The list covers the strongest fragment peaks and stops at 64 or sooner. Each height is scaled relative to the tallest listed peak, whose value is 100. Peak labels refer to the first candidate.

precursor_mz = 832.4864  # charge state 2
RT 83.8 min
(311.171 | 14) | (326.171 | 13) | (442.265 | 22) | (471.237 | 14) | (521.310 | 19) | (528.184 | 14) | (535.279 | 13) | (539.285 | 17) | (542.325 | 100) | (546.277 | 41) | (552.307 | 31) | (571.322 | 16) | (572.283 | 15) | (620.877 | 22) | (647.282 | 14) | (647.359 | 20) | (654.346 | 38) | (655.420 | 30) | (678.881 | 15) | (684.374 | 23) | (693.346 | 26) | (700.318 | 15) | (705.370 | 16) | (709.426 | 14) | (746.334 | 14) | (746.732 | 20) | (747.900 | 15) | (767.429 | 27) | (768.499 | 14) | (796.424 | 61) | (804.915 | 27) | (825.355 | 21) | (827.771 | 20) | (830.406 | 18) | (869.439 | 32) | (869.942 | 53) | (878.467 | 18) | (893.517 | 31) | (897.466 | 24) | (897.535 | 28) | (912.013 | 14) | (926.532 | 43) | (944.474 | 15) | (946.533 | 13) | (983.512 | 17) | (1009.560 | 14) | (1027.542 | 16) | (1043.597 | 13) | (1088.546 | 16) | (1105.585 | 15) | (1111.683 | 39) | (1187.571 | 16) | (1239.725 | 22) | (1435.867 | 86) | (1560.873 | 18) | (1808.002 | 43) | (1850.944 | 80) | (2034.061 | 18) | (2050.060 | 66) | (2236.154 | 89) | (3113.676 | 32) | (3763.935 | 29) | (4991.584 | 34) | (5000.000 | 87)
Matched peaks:
m/z 542.325: y5
m/z 655.420: y6
m/z 768.499: y7
m/z 897.535: y8
m/z 1111.683: y10
m/z 1239.725: y11
m/z 1435.867: y13
m/z 326.171: b3
m/z 654.346: b6
m/z 767.429: b7
m/z 1009.560: b9
m/z 709.426: y13-H2O(2+)
m/z 535.279: b5-H2O
m/z 878.467: b8-H2O
m/z 442.265: internal VQTL
Interpretation: LDPVQTLEILPGQLK
Est. probability: 99%
Competing matches: nothing close
Chemical formula: C76H130N18O23
Precursor error: +1.6 ppm
Bond coverage: 9 of 14
Observed mass: 1662.958 Da
Stretches of unproven order: L1-D2, P11-K15

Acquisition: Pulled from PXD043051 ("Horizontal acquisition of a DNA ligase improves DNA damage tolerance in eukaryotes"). In terms of species, the sample is from Adineta vaga. Conditions of this sample: material: whole animal soluble protein extract. Enzymatic digestion was performed using trypsin. The spectra were recorded on timsTOF Pro.